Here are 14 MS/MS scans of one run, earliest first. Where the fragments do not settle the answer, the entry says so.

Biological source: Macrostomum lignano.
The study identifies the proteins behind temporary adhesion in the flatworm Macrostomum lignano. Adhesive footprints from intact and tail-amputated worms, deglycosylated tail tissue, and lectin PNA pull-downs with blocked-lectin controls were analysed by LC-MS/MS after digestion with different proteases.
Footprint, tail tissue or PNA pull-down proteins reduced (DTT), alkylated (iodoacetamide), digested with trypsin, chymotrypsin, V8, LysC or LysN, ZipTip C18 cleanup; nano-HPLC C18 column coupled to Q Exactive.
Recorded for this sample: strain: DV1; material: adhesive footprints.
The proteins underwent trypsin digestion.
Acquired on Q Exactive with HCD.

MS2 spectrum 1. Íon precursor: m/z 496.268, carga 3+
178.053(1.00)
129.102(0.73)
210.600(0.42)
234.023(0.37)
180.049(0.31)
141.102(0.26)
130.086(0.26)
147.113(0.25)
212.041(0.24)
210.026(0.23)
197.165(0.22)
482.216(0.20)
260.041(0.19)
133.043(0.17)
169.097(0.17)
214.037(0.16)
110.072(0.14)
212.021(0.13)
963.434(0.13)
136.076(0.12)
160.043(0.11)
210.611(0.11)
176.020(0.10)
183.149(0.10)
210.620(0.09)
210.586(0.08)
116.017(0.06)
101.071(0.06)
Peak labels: y1 = 147.113, y8 = 963.434, y8++ = 482.216, y1-H2O = 129.102, y1-NH3 = 130.086, imm(H) = 110.072, imm(C(cam)) = 133.043, imm(Y) = 136.076
Putative IDs:
- KIIPAPTC[Carbamidomethyl]HGTYK selected as M+1 (0.60)

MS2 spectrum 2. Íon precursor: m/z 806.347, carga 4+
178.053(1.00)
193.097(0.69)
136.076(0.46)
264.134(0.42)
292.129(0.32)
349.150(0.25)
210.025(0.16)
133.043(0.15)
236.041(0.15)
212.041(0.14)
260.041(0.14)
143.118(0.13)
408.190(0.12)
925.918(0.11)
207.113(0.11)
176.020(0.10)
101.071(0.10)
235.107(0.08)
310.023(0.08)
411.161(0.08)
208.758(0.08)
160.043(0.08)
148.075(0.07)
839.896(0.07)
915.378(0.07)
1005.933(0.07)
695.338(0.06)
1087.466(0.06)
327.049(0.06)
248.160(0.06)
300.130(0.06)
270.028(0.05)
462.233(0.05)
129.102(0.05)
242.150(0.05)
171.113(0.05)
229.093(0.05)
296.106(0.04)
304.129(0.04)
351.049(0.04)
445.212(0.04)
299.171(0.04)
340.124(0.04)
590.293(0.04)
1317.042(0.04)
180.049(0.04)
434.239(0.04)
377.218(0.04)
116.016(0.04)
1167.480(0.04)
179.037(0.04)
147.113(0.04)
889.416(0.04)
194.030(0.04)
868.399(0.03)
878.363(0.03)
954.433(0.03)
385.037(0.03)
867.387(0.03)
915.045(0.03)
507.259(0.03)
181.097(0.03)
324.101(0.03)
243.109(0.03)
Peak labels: y1 = 147.113, y2 = 248.160, y3 = 408.190, y4 = 507.259, y6 = 695.338, y8 = 867.387, y15++ = 839.896, y17++ = 925.918, y18++ = 1005.933, y19++ = 1087.466, y20++ = 1167.480, y24++ = 1317.042, y24+++ = 878.363, b2 = 292.129, b3 = 349.150, b4 = 462.233, b5 = 590.293, b9 = 889.416, y1-H2O = 129.102, a1 = 193.097, a2 = 264.134, a4 = 434.239, GL-CO internal = 143.118, GL internal = 171.113, GGN internal = 229.093, LQ internal = 242.150, QGG internal = 243.109, C[Carbamidomethyl]Y-CO internal = 296.106, GLQ internal = 299.171, GGNA internal = 300.130, C[Carbamidomethyl]Y internal = 324.101, imm(Q) = 101.071, imm(C(cam)) = 133.043, imm(Y) = 136.076
Putative IDs:
- [Carbamidomethyl]-YAGLQGGNAC[Carbamidomethyl]YC[Carbamidomethyl]GDSYGRYGKGDSTVC[Carbamidomethyl]TK (0.70)

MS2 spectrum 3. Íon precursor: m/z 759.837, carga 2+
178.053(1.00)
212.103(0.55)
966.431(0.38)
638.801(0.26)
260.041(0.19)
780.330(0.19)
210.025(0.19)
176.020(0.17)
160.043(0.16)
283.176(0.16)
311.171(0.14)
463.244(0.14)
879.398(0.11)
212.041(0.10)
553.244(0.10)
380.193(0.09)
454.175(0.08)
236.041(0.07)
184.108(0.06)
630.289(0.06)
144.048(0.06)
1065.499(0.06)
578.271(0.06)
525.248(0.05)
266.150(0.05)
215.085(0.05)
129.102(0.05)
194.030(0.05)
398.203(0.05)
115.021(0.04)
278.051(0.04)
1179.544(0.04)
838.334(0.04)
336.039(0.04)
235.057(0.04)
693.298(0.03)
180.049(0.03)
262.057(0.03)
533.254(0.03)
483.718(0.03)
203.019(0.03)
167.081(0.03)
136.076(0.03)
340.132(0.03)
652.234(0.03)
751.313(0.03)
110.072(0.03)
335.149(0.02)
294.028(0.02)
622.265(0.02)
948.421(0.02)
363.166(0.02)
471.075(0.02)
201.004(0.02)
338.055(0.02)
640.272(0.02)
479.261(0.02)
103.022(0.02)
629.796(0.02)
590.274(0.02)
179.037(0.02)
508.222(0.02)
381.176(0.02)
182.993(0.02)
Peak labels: y3 = 463.244, y4 = 578.271, y5 = 693.298, y6 = 780.330, y7 = 879.398, y8 = 966.431, y8++ = 483.718, y9 = 1065.499, y9++ = 533.254, y10 = 1179.544, y10++ = 590.274, y11++ = 638.801, b3 = 340.132, b4 = 454.175, b5 = 553.244, b6 = 640.272, y1-H2O = 129.102, y8-H2O = 948.421, y11-H2O++ = 629.796, y11-NH3++ = 630.289, b6-H2O = 622.265, a2 = 215.085, a5 = 525.248, VPN internal = 311.171, PNVS internal = 398.203
Putative IDs:
- C[Pyro-carbamidomethyl]VPNVSVSDDC[Carbamidomethyl]RK (0.75)

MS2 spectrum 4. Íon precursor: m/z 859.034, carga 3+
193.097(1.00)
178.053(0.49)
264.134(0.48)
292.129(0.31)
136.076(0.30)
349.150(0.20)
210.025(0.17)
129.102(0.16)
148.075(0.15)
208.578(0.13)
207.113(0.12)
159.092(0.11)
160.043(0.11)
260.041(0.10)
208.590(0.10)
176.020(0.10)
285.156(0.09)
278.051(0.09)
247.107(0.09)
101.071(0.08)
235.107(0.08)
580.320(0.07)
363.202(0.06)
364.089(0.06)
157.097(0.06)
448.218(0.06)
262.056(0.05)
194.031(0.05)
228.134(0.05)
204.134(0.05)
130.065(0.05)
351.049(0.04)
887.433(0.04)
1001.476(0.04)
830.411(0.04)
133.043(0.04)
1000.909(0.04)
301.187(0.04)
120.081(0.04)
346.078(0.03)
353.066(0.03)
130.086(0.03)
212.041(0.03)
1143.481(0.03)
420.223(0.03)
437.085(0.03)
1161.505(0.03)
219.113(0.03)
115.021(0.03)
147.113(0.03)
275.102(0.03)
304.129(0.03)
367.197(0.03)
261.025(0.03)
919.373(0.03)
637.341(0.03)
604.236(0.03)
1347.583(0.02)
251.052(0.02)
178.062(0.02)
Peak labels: y1 = 147.113, y2 = 204.134, y3 = 367.197, y5 = 580.320, y7 = 830.411, y9 = 1001.476, y10 = 1161.505, y11 = 1347.583, b2 = 292.129, b3 = 349.150, b4 = 448.218, y1-H2O = 129.102, y1-NH3 = 130.086, a1 = 193.097, a2 = 264.134, a4 = 420.223, GV internal = 157.097, VQ internal = 228.134, GVQ internal = 285.156, imm(Q) = 101.071, imm(C(cam)) = 133.043, imm(Y) = 136.076, imm(W) = 159.092
Putative IDs:
- [Carbamidomethyl]-YAGVQYSNQC[Carbamidomethyl]WC[Carbamidomethyl]GNSYGRYGK (0.70)

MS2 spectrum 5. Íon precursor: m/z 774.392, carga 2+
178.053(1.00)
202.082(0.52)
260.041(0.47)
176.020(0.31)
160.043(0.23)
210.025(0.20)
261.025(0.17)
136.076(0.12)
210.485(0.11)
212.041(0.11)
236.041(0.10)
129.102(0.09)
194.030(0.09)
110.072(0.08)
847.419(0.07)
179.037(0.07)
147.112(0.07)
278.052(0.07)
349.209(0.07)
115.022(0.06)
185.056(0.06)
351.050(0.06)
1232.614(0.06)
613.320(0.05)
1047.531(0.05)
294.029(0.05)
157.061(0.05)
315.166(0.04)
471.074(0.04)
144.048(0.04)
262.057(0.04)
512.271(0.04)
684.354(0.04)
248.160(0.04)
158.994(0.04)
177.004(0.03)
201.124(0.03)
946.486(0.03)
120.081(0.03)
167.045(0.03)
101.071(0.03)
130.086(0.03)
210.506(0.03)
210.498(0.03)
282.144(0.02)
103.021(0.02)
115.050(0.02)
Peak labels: y1 = 147.112, y2 = 248.160, y3 = 349.209, y4 = 512.271, y5 = 613.320, y6 = 684.354, y7 = 847.419, y8 = 946.486, y9 = 1047.531, y11 = 1232.614, b2 = 202.082, b3 = 315.166, y1-H2O = 129.102, y1-NH3 = 130.086, b2-NH3 = 185.056, imm(Q) = 101.071, imm(Y) = 136.076
Putative IDs:
- SNIGQTVYATYTTK selected as M+1 (0.99)
Chemical formula: C68H107N17O24 | Theoretical neutral mass: 1545.7675 Da | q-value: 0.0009 | Residues whose order the peaks leave open: S1-N2, G4-Q5

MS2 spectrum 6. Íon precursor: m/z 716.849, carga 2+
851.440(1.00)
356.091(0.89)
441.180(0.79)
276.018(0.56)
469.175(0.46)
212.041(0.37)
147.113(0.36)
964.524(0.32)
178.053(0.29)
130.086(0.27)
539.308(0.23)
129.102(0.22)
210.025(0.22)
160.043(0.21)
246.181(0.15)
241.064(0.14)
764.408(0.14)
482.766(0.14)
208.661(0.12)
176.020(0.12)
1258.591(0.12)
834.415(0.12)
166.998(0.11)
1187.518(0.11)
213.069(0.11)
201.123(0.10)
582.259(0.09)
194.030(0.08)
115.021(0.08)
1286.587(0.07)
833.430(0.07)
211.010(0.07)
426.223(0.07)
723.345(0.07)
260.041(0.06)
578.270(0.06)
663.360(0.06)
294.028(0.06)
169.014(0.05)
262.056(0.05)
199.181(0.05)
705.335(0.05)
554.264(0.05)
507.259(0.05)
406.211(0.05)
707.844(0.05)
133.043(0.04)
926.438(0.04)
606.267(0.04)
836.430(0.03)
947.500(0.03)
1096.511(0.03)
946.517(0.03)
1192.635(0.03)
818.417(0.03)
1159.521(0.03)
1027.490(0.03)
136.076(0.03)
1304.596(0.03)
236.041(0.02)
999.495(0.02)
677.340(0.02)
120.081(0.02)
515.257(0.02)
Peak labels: y1 = 147.113, y2 = 246.181, y3 = 406.211, y4 = 507.259, y5 = 663.360, y6 = 764.408, y7 = 851.440, y7++ = 426.223, y8 = 964.524, y8++ = 482.766, y9++ = 539.308, y10 = 1192.635, b2 = 241.064, b3 = 356.091, b4 = 469.175, b5 = 582.259, b8 = 926.438, b9 = 1027.490, b10 = 1187.518, b11 = 1286.587, y1-H2O = 129.102, y1-NH3 = 130.086, y7-H2O = 833.430, y7-NH3 = 834.415, y8-H2O = 946.517, y8-NH3 = 947.500, a2 = 213.069, a4 = 441.180, a5 = 554.264, a9 = 999.495, a10 = 1159.521, a11 = 1258.591, prec-H2O++ = 707.844, IS internal = 201.123, imm(C(cam)) = 133.043
Putative IDs:
- C[Pyro-carbamidomethyl]PDLISTRTC[Carbamidomethyl]VK (0.75)

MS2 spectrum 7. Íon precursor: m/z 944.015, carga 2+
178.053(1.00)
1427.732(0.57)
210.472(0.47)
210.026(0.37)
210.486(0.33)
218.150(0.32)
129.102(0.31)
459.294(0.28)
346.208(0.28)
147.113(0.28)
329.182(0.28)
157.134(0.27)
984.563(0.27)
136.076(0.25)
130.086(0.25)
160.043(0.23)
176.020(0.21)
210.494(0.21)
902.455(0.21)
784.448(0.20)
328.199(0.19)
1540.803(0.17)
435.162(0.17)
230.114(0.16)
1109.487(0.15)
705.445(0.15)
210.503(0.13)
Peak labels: y1 = 147.113, y2 = 218.150, y3 = 346.208, y4 = 459.294, y9 = 902.455, b7 = 784.448, b9 = 984.563, b14 = 1427.732, b15 = 1540.803, y1-H2O = 129.102, y1-NH3 = 130.086, y3-H2O = 328.199, y3-NH3 = 329.182, a2 = 157.134
Putative IDs:
- ALGC[Carbamidomethyl]RIITVGVGDDIQAK selected as M+1 (0.90)
Chemical formula: C80H140N24O26S | Theoretical neutral mass: 1885.0091 Da | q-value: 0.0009 | Residues whose order the peaks leave open: A1-I7, T8-V9, G10-D14

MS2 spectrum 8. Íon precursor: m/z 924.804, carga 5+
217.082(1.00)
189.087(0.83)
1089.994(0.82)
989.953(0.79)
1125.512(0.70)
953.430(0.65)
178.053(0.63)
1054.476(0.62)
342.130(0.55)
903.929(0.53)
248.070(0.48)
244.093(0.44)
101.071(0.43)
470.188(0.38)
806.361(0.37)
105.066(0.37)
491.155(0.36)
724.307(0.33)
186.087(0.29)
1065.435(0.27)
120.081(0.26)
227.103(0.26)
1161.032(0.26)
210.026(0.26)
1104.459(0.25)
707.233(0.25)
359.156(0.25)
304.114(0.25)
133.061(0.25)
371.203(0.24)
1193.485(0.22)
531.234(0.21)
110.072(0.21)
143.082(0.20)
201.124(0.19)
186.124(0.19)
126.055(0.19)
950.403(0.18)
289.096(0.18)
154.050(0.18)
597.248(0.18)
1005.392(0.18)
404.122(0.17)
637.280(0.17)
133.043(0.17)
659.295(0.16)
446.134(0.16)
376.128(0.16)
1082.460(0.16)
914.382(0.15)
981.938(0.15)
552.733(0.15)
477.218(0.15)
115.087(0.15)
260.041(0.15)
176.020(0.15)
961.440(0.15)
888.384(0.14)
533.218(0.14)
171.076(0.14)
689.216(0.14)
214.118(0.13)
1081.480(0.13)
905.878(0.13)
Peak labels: y3 = 371.203, y4 = 531.234, y5 = 659.295, y6 = 806.361, y7 = 953.430, y7++ = 477.218, y14++ = 903.929, y15++ = 961.440, y16++ = 989.953, y17++ = 1054.476, y18++ = 1089.994, y19++ = 1125.512, y20++ = 1161.032, b2 = 217.082, b3 = 304.114, b6 = 707.233, b9 = 1005.392, b10 = 1104.459, b16++ = 914.382, y18-NH3++ = 1081.480, b4-H2O = 446.134, b6-H2O = 689.216, b16-NH3++ = 905.878, a2 = 189.087, AA-CO internal = 115.087, AA internal = 143.082, AN internal = 186.087, NV-CO internal = 186.124, NV internal = 214.118, PE internal = 227.103, QD internal = 244.093, SC[Carbamidomethyl] internal = 248.070, C[Carbamidomethyl]Q internal = 289.096, PED internal = 342.130, SC[Carbamidomethyl]Q internal = 376.128, C[Carbamidomethyl]QD internal = 404.122, PEDQ internal = 470.188, SC[Carbamidomethyl]QD internal = 491.155, PIHC[Carbamidomethyl]E internal = 637.280, PIHC[Carbamidomethyl]ES internal = 724.307, imm(Q) = 101.071, imm(H) = 110.072, imm(F) = 120.081, imm(C(cam)) = 133.043
Putative IDs:
- SESC[Carbamidomethyl]QDIANVPIHC[Carbamidomethyl]ESPEDQAAAEGDC[Carbamidomethyl]RPINNVFFQC[Carbamidomethyl]HSK selected as M+3 (0.90)
Chemical formula: C190H290N58O69S4 | Theoretical neutral mass: 4615.9849 Da | Residues whose order the peaks leave open: S1-E2, C4-D6, I7-N9, P11-S16, P17-Q20, C27-V33, H38-K40

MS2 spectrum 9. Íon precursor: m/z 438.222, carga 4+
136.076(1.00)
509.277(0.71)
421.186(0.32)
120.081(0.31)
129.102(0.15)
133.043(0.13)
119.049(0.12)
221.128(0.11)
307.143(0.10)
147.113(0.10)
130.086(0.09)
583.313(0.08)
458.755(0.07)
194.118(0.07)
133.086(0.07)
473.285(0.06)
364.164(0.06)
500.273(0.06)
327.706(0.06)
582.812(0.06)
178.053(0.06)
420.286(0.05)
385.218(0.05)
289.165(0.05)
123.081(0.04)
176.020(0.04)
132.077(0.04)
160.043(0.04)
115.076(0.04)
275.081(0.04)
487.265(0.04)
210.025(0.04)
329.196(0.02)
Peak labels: y1 = 147.113, y2 = 307.143, y3 = 364.164, y4 = 421.186, b8++ = 509.277, b9++ = 582.812, y1-H2O = 129.102, y1-NH3 = 130.086, b8-H2O++ = 500.273, a2 = 221.128, GGC[Carbamidomethyl] internal = 275.081, DRL internal = 385.218, imm(F) = 120.081, imm(C(cam)) = 133.043, imm(Y) = 136.076, b9++ M+1 = 583.313
Putative IDs:
- TFDRLRIDFYGGC[Carbamidomethyl]K selected as M+2 (0.90)
Chemical formula: C78H118N22O22S | Theoretical neutral mass: 1746.8512 Da | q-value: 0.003 | Species: Macrostomum lignano | Residues whose order the peaks leave open: T1-D8

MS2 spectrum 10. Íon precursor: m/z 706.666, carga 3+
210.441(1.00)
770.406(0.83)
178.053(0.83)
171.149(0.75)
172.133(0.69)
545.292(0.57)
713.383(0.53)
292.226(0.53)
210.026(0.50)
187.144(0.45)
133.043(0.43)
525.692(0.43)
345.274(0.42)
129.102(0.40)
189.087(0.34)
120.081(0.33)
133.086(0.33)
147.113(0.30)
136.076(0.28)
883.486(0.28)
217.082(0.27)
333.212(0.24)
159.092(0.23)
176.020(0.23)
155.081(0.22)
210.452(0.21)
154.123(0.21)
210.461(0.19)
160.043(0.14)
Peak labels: y1 = 147.113, y3 = 333.212, y5 = 545.292, y7 = 713.383, y8 = 770.406, y9 = 883.486, b2 = 217.082, y1-H2O = 129.102, a2 = 189.087, imm(C(cam)) = 133.043, imm(W) = 159.092
Putative IDs:
- SEC[Carbamidomethyl]AC[Carbamidomethyl]AWNAALLGPAPDSVK selected as M+1 (0.90)
Chemical formula: C90H141N25O30S2 | Theoretical neutral mass: 2115.9718 Da | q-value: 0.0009 | Residues whose order the peaks leave open: S1-E2, C3-L11, P14-A15, P16-D17, S18-V19

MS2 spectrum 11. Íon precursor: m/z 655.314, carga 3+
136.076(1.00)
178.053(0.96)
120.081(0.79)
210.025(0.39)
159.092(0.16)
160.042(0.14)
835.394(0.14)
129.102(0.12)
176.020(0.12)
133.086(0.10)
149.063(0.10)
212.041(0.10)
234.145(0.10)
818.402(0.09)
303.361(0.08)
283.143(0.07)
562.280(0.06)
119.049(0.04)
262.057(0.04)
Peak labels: y2 = 234.145, y5 = 562.280, y7 = 835.394, b6 = 818.402, y1-H2O = 129.102, imm(F) = 120.081, imm(Y) = 136.076, imm(W) = 159.092
Putative IDs:
- KYYVTYFYSWNDVSK selected as M+1 (0.90)
Chemical formula: C96H127N19O26 | Theoretical neutral mass: 1961.9200 Da | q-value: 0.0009 | Residues whose order the peaks leave open: K1-Y6, F7-Y8, S9-W10, N11-V13, S14-K15

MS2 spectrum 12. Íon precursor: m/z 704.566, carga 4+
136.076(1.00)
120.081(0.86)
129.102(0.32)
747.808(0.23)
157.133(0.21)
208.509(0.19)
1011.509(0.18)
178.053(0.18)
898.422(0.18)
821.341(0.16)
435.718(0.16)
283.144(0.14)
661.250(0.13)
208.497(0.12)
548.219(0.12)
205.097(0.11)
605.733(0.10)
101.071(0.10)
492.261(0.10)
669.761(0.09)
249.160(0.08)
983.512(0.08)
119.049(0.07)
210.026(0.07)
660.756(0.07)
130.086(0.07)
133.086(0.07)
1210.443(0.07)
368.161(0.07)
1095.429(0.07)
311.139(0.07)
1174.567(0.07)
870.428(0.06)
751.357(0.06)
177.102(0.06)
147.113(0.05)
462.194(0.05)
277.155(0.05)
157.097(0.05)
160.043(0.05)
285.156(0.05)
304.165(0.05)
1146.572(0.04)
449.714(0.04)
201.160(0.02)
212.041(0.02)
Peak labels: y1 = 147.113, y7++ = 462.194, y9 = 1095.429, y9++ = 548.219, y10++ = 605.733, y11++ = 669.761, y13++ = 747.808, y14++ = 821.341, b6 = 751.357, b7 = 898.422, b7++ = 449.714, b8 = 1011.509, b9 = 1174.567, y1-H2O = 129.102, y1-NH3 = 130.086, y11-H2O++ = 660.756, y11-NH3++ = 661.250, a7 = 870.428, a8 = 983.512, a9 = 1146.572, GV internal = 157.097, GF-CO internal = 177.102, GF internal = 205.097, LY-CO internal = 249.160, LY internal = 277.155, YF-CO internal = 283.144, GVQ internal = 285.156, FGV internal = 304.165, YF internal = 311.139, YGF internal = 368.161, imm(Q) = 101.071, imm(F) = 120.081, imm(Y) = 136.076
Putative IDs:
- TC[Carbamidomethyl]RLYGFLYFGVQN[Deamidated]GDEC[Carbamidomethyl]RC[Carbamidomethyl]GNK (0.90)
Chemical formula: C120H179N35O38S3 | Theoretical neutral mass: 2814.2312 Da | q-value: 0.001 | Residues whose order the peaks leave open: T1-G6, G11-V12, G15-D16, E17-N22

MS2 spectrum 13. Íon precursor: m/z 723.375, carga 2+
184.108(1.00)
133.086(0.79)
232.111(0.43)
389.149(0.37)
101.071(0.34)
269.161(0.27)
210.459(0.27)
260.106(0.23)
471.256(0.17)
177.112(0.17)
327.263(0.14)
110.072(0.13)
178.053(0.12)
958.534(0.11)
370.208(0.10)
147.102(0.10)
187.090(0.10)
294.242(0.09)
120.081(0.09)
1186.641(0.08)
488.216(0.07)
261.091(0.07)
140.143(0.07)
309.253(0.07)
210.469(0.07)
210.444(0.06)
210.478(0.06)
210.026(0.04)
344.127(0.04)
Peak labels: y2 = 269.161, y3 = 370.208, y4 = 471.256, y8 = 958.534, y10 = 1186.641, b2 = 260.106, b3 = 389.149, b4 = 488.216, a1 = 101.071, a2 = 232.111, ME internal = 261.091, imm(H) = 110.072, imm(F) = 120.081
Putative IDs:
- [Carbamidomethyl]-AMEVFNLLTTHI (0.70)

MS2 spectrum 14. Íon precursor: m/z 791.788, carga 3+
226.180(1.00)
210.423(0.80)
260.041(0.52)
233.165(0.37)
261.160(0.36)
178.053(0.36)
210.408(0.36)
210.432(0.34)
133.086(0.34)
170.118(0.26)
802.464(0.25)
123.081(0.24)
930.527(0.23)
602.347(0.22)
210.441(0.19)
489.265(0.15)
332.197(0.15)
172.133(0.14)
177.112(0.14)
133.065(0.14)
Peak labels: y4 = 489.265, y5 = 602.347, y7 = 802.464, y8 = 930.527, b2 = 261.160, b3 = 332.197, a2 = 233.165
Putative IDs:
- IFAAVNTPTTISLLQTVLNEVK selected as M+1 (0.90)
Chemical formula: C108H182N26O33 | Theoretical neutral mass: 2371.3363 Da | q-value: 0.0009 | Residues whose order the peaks leave open: I1-F2, A4-L14, T16-V17, N19-K22